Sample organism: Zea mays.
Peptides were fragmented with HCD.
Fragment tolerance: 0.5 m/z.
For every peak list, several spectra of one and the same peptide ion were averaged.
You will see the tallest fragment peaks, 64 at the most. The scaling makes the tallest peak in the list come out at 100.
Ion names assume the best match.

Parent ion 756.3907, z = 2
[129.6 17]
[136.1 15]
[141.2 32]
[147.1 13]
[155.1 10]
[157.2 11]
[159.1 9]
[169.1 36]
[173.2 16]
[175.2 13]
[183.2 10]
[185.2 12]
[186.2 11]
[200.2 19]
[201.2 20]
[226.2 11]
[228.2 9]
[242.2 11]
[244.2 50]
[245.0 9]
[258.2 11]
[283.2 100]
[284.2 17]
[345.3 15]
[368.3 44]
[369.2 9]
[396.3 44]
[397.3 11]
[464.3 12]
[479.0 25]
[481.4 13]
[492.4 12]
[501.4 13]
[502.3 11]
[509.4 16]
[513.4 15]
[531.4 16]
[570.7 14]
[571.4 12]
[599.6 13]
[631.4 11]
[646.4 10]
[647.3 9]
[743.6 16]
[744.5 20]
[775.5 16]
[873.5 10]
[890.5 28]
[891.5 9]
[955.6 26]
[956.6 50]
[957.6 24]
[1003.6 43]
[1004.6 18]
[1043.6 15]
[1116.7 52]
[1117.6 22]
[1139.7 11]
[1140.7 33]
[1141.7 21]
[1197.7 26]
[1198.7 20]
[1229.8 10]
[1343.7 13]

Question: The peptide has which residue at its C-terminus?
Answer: That is lysine (K).

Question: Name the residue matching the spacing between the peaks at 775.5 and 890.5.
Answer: The separation is 115.0, consistent with aspartate (D) at residue mass 115.0.

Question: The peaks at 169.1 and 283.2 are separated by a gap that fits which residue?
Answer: Difference 114.1, in line with asparagine (N) (residue mass 114.0).

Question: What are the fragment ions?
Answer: 147.1 y1+ +K | 244.2 y2+ +P | 345.3 y3+ +T | 531.4 y4+ +W | 646.4 y5+ +D | 775.5 y6+ +E | 890.5 y7+ +D | 1003.6 y8+ +L | 1116.7 y9+ +L | 1229.8 y10+ +I | 1343.7 y11+ +N | 169.1 b2+ +PA | 283.2 b3+ +N | 396.3 b4+ +I | 509.4 b5+ +L | 226.2 y2-H2O+ | 141.2 a2+ | 368.3 a4+ | 481.4 a5+ | 1139.7 a10+ | 159.1 imm. W | 397.3 b4+ isotope | 891.5 y7+ isotope | 1004.6 y8+ isotope | 1117.6 y9+ isotope

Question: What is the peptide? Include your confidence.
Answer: PANILLDEDWTPK, near certain, 99%

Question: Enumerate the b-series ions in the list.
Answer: b2, b3, b4 and b5.

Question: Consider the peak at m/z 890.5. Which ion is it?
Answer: You are looking at y7+ at m/z 890.5, which corresponds to the last 7 residues (DEDWTPK), charge 1+.

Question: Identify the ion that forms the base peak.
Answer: Peak at m/z 283.2, assigned b3+: the first 3 residues (PAN), charge 1+.

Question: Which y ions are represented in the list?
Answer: y1, y2, y3, y4, y5, y6, y7, y8, y9, y10 and y11.